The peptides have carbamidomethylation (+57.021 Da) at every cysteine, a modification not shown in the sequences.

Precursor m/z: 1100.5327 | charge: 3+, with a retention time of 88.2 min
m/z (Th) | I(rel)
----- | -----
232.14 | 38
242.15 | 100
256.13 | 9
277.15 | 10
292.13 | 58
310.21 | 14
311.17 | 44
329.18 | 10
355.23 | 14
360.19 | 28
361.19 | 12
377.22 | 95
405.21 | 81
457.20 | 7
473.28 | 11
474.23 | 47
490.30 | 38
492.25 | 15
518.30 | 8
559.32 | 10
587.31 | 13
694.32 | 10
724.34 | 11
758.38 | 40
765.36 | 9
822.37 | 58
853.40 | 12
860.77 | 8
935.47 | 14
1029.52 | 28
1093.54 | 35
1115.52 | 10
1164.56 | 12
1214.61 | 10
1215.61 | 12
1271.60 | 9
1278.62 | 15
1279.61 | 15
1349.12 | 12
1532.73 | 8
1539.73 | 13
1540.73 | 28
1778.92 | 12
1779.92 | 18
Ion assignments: y(2) +GR (232.14) | y(3) +E (361.19) | y(6) +SM[+15.9949]V (694.32) | y(7) +A (765.36) | y(8) +G (822.37) | y(9) +L (935.47) | y(11) +GT (1093.54) | y(12) +A (1164.56) | y(13) +N (1278.62) | y(15) +NF (1539.73) | b(3) +LGA (242.15) | b(4) +Y (405.21) | b(5) +L (518.30) | y(8)-CH4SO (758.38) | y(13)-CH4SO (1214.61) | b(6)-H2O (587.31) | a(4) (377.22) | a(5) (490.30) | internal PGT (256.13) | internal GAY (292.13) | internal GTLG (329.18) | y(13)-CH4SO isotope (1215.61)
Peptide matches:
1) LGAYLSPGTTVMHEGFVNFNAGTLGASM[+15.9949]VEGR [90%]
Modified residues: oxidation on M28
Precursor mass error: +0.4 ppm
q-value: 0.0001
Protein: 2,3,4,5-tetrahydropyridine-2,6-dicarboxylate N-succinyltransferase (dapD, A0AAD3ZZT7)
Position in protein: 163-194
Residues the ladder does not order: L1-A3, S6-V17, N18-F19, G22-T23, S27-V29, G31-R32

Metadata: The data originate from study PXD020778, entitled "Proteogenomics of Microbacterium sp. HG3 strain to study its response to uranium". Species: Microbacterium sp. Recorded for this sample: strain: HG3. Cleaved with trypsin. What were the spectra measured on? Q Exactive HF.